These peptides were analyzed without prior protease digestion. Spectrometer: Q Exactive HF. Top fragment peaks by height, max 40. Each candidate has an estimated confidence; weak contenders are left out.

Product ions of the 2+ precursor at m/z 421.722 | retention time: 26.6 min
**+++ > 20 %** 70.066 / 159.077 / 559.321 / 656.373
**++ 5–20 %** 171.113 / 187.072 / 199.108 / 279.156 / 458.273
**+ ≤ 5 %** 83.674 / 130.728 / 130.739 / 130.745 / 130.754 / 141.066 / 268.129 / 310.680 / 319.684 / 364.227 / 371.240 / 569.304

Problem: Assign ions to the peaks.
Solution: 371.240: y3 +PRV, 458.273: y4 +S, 559.321: y5 +T, 656.373: y6 +P, 187.072: b2 +DA, 319.684: y6-H2O^2, 159.077: a2, 171.113: int PT-CO, 199.108: int PT, 70.066: immonium P

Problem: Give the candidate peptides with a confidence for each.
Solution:
- DAPTSPRV: 0.99

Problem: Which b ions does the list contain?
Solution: b2.

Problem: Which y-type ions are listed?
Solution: y3, y4, y5 and y6.

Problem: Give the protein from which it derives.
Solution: Serine/threonine-protein phosphatase 6 regulatory subunit 1 (PPP6R1, Q9UPN7), residues 722 to 729.